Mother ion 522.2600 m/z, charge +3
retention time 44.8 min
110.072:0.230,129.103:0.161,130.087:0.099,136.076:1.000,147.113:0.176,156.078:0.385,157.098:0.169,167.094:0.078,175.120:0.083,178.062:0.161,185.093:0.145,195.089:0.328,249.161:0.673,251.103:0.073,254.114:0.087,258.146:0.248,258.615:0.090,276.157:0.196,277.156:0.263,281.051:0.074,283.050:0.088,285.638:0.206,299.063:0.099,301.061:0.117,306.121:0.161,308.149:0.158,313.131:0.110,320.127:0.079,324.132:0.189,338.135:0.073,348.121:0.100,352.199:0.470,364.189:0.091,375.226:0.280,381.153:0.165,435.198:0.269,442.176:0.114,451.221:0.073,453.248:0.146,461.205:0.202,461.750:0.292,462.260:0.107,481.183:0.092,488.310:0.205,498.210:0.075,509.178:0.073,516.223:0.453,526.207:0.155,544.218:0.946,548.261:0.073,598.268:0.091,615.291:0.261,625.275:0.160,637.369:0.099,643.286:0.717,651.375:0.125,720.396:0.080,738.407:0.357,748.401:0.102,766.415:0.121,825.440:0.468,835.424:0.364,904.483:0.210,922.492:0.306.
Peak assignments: 110.072 [immonium H], 129.103 [y1-18], 130.087 [y1-17], 136.076 [immonium Y], 147.113 [y1], 157.098 [internal-PS-28], 167.094 [a2], 185.093 [internal-PS], 195.089 [b2], 249.161 [internal-YL-28], 251.103 [internal-SY], 258.146 [y2-18], 276.157 [y2], 277.156 [internal-YL], 306.121 [b3-18], 320.127 [internal-SSY-18], 324.132 [b3], 338.135 [internal-SSY], 364.189 [internal-SYL], 375.226 [y3], 381.153 [b4], 451.221 [internal-SSYL], 461.750 [y8^2], 488.310 [y4], 516.223 [a5], 526.207 [b5-18], 544.218 [b5], 615.291 [a6], 625.275 [b6-18], 643.286 [b6], 651.375 [y5], 720.396 [y6-18], 738.407 [y6], 825.440 [y7], 904.483 [y8-18], 922.492 [y8]
Interpretation: GHEGYVPSSYLVEK 0.99
Molecular formula: C71H105N17O23
Protein match: Tyrosine-protein kinase ITK/TSK (ITK, Q08881)
Measured neutral mass: 1563.758 Da
Order not fixed by the main ion series: G1-H2

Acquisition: The sample under study is from Homo sapiens. Fragmentation used: HCD.